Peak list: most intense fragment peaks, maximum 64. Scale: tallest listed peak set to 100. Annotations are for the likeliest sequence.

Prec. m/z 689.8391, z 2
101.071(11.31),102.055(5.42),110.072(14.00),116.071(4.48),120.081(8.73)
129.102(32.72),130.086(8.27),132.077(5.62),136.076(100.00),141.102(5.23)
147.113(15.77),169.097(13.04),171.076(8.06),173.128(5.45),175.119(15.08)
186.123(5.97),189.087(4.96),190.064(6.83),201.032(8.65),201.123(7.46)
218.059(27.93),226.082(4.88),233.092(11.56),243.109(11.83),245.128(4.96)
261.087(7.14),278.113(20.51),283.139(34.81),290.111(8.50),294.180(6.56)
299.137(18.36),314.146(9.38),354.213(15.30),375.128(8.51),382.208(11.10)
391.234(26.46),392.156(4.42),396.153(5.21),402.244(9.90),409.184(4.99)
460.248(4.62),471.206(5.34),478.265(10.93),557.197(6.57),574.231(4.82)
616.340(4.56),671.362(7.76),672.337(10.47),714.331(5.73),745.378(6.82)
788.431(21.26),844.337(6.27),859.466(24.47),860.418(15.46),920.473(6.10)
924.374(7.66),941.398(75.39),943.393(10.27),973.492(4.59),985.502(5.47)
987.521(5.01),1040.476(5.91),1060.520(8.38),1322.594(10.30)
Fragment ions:
147.113: y1
294.180: y2
391.234: y3
478.265: y4
788.431: y7
859.466: y8
987.521: y9
278.113: b2
392.156: b3
129.102: y1-H2O
130.086: y1-NH3
672.337: y6-NH3
261.087: b2-NH3
375.128: b3-NH3
299.137: PNS internal
314.146: NQA internal
382.208: AVPN internal
101.071: Q immonium
120.081: F immonium
136.076: Y immonium
Sequence: YNNQAVPNSPFK
Assignment confidence: 99%
Formula: C62H91N17O19 | Calculated monoisotopic mass: 1377.6677 Da | Precursor mass error: -2.9 ppm | Intensity explained: 44% | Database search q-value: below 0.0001 | Source protein: Uncharacterized protein (DPMN_118122, A0A9D4JN80) | Location: 2754-2765 | Species: Dreissena polymorpha | Measured neutral mass: 1377.664 Da | Stretches of unproven order: Y1-N2, V6-N8

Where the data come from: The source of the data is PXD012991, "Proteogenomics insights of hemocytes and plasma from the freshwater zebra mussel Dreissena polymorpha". The specimen is from Dreissena polymorpha. Proteins run briefly into SDS-PAGE, excised as a single band, trypsin digested; peptides analysed by LC-MS/MS on a Q Exactive HF. The enzyme used for digestion was trypsin.